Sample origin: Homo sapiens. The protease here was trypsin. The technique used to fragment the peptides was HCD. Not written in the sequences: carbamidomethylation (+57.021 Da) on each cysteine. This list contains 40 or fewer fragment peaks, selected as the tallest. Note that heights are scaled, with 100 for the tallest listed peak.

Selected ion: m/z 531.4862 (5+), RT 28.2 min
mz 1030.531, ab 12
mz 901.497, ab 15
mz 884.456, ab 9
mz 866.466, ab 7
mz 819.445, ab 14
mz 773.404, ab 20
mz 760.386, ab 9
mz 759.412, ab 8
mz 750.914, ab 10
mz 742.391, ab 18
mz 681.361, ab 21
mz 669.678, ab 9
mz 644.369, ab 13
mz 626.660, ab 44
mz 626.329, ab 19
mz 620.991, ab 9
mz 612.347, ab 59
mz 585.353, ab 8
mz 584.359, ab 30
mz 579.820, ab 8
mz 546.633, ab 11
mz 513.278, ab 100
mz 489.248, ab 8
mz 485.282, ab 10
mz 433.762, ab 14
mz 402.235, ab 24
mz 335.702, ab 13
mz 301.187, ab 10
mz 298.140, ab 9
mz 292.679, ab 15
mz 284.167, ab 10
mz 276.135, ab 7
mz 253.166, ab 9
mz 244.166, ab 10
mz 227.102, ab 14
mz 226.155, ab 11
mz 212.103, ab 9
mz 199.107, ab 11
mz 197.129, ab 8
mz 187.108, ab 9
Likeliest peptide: LRENVFQEHQTLKEKELETGPK
Assignment confidence: 0.99
Modified residues: none; Calculated monoisotopic mass: 2652.3871 Da; Protein's organism: Homo sapiens; Measured neutral mass: 2652.395 Da; Order not shown by the fragments: L1-N4, Q7-E8, Q10-L12, L17-E18, P21-K22
Peak identities:
226.155: y2-H2O
244.166: y2
253.166: b2-NH3
276.135: internal-FQ
301.187: y3
402.235: y4
485.282: a4
489.248: internal-NVFQ
513.278: b4
546.633: y14³⁺
579.820: y10²⁺
612.347: b5
644.369: y6
681.361: y17³⁺
742.391: b6-NH3
750.914: y13²⁺
759.412: b6
773.404: y7
819.445: y14²⁺
901.497: y8
1030.531: y9